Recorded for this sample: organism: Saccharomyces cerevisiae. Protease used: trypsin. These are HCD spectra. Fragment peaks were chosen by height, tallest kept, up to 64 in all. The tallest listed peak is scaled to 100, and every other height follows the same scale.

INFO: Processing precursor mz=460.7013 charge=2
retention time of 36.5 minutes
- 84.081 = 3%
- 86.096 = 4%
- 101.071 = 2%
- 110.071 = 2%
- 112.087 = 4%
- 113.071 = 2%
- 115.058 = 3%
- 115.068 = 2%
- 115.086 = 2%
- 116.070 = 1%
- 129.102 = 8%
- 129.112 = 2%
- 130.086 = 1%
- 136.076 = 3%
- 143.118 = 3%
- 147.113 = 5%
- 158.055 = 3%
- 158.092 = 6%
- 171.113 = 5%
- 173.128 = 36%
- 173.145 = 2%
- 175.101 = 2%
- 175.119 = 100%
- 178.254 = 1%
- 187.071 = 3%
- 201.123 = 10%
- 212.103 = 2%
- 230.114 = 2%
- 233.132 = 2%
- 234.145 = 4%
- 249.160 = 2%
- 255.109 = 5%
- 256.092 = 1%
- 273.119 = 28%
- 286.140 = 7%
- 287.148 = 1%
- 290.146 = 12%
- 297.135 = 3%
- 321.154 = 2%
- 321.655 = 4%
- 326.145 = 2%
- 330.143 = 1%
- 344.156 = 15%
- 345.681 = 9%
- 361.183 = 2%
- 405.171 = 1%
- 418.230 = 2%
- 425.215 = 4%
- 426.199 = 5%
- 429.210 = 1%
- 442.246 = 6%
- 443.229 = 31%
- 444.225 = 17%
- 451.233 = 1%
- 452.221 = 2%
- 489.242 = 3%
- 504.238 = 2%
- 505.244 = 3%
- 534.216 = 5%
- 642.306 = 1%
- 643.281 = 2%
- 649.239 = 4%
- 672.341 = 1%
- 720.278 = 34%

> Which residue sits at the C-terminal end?
Arginine [R].

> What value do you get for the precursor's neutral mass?
Using (m/z − 1.00728) × 2, the mass is 919.388 Da.

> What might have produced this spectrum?
* TVADEDDR (very strong)

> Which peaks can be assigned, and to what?
- 175.12: y1
- 290.15: y2
- 405.17: y3
- 534.22: y4
- 649.24: y5
- 720.28: y6
- 201.12: b2
- 158.09: y1-NH3
- 273.12: y2-NH3
- 173.13: a2
- 143.12: internal VA-CO
- 171.11: internal VA
- 187.07: internal AD
- 286.14: internal VAD
- 112.09: R-NH3 immonium
- 129.11: R immonium

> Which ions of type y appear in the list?
y1, y2, y3, y4, y5 and y6.

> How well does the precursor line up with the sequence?
Since the calculated m/z is 460.7014, the error works out to -0.3 ppm.